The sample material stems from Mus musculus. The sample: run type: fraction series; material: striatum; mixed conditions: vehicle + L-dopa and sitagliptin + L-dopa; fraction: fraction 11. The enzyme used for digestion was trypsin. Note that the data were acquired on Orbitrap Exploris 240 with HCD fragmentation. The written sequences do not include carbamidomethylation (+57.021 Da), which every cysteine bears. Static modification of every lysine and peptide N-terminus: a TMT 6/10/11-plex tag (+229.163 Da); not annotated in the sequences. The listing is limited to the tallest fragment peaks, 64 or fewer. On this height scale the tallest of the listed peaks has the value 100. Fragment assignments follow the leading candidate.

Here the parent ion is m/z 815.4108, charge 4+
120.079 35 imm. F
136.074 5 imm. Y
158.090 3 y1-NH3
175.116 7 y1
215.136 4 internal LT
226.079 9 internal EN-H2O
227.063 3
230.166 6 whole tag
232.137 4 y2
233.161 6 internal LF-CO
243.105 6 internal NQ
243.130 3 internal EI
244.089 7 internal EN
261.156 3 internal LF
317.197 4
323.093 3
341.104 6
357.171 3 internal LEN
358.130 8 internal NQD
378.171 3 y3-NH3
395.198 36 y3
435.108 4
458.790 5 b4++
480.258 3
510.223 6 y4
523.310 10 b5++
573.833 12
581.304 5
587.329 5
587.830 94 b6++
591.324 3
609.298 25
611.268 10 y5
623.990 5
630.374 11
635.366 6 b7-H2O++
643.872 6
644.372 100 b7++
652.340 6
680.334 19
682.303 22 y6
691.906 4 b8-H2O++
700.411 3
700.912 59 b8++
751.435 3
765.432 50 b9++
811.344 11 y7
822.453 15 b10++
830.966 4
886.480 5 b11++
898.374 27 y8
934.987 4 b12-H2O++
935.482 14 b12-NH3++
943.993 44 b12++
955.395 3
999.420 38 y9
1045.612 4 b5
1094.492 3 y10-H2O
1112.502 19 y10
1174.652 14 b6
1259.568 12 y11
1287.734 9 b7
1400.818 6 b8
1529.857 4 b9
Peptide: KLSEEEILENQDLFLTSEATDYGR
Estimated confidence: 0.99
Modifications: only the fixed ones
Formula: C137[13C]8H230N32[15N]2O50
Calculated mass: 3257.6709 Da
Protein: Reticulocalbin-2 (Rcn2, Q8BP92)
Protein's organism: Mus musculus
Neutral mass: 3257.614 Da
Order not fixed by the main ion series: K1-E4